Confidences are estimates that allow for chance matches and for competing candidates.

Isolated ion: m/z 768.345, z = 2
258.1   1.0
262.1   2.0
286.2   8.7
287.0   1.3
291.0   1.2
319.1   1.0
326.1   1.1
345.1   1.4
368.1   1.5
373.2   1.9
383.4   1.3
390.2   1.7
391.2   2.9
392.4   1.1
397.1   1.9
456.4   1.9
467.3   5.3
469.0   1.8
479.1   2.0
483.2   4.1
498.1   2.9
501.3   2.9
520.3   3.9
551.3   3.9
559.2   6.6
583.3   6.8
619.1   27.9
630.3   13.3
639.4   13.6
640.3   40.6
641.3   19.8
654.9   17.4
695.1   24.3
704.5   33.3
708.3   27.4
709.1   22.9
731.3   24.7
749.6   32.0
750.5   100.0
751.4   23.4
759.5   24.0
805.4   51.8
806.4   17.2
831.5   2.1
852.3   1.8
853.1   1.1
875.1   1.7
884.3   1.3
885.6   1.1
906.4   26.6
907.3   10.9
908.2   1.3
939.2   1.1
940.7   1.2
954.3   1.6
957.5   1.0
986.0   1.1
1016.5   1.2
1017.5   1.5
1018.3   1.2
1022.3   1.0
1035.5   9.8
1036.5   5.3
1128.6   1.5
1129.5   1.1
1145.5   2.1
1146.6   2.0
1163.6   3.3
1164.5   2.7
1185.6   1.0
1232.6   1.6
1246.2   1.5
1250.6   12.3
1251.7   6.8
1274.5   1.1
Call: [Carbamidomethyl]-LDSQETPSTEESR
Reliability: 60%
Runners-up: LD[Carbamidomethyl]SQETPSTEESR, 15%
Fragment annotation (first sequence):
m/z 286.2: b2
m/z 391.2: y3
m/z 392.4: y3 M+1
m/z 483.2: b4-H2O
m/z 501.3: b4
m/z 520.3: y4
m/z 630.3: b5
m/z 708.3: y6
m/z 731.3: b6
m/z 759.5: precursor-H2O^2+
m/z 805.4: y7
m/z 806.4: y7 M+1
m/z 906.4: y8
m/z 907.3: y8 M+1
m/z 1035.5: y9
m/z 1036.5: y9 M+1
m/z 1163.6: y10
m/z 1164.5: y10 M+1
m/z 1250.6: y11
m/z 1251.7: y11 M+1

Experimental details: organism=Saccharomyces cerevisiae. Cleaved with trypsin. The spectra were recorded on Orbitrap Fusion. Low-resolution MS/MS; allow 0.5 m/z on fragment masses.